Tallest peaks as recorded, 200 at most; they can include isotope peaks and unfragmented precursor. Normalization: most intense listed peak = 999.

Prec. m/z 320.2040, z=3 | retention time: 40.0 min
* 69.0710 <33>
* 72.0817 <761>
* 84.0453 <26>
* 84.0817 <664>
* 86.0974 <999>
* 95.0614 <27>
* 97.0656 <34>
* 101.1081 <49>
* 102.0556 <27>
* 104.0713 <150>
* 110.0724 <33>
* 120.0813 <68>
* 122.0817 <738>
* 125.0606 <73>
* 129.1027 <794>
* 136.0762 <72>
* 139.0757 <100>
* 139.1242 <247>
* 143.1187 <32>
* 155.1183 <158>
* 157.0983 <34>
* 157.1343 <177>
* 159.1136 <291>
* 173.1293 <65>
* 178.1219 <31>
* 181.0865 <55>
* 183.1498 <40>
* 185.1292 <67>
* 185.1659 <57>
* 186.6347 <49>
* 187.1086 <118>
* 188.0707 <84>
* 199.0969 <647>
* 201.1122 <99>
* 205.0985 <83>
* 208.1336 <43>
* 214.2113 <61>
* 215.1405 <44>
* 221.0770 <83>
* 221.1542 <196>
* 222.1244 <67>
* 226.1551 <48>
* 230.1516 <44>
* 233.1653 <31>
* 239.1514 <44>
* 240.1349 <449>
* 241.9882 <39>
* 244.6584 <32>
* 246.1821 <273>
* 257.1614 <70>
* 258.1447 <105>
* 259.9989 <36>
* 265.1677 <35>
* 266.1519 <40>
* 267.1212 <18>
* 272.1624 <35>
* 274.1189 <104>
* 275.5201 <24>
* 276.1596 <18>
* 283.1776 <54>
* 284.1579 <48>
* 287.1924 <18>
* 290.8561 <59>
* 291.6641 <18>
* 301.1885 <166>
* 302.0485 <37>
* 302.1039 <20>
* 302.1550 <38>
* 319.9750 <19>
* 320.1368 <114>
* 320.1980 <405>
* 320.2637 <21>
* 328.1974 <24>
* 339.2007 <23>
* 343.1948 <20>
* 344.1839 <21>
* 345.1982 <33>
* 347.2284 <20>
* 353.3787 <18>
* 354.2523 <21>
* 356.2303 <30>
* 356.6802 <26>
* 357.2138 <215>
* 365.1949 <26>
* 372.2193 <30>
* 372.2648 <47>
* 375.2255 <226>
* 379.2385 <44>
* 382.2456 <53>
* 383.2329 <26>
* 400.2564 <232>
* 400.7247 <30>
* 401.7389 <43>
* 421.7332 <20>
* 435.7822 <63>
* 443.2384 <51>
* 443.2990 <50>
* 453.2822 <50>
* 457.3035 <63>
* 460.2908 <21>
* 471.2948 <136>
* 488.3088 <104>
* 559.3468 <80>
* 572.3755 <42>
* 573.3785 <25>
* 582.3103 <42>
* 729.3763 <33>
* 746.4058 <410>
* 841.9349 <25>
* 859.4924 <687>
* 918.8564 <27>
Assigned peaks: imm V at 72.0817 | imm E-H2O at 84.0453 | imm K-NH3 at 84.0817 | imm L/I at 86.0974 | a1 at 101.1081 | imm E at 102.0556 | b2 at 230.1516 | y4++ at 244.6584 | y2 at 246.1821 | internal TAV at 272.1624 | b3-H2O at 283.1776 | b3-NH3 at 284.1579 | b3 at 301.1885 | b7++ at 357.2138 | a4 at 372.2648 | y3 at 375.2255 | b4-H2O at 382.2456 | b4-NH3 at 383.2329 | b4 at 400.2564 | a5 at 443.2990 | b5-H2O at 453.2822 | b5 at 471.2948 | y4 at 488.3088 | y5 at 559.3468
Hits:
1. KTAVAIEKV - high, 99%
Modified residues: none; Chemical formula: C43H79N11O13; Calculated monoisotopic mass: 957.5859 Da; Error: +4.5 ppm; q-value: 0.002; Protein: Protein Niban 1 (NIBAN1, Q9BZQ8); Position in protein: 468-476; Observed mass: 957.590 Da; Residues whose order the peaks leave open: K1-T2, K8-V9

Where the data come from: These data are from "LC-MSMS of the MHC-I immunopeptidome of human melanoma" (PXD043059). The specimen is from Homo sapiens. Sample conditions: extract: MHC class I immunoprecipitated peptides. Enzyme field: none; sample not digested. MS/MS acquired on orbitrap.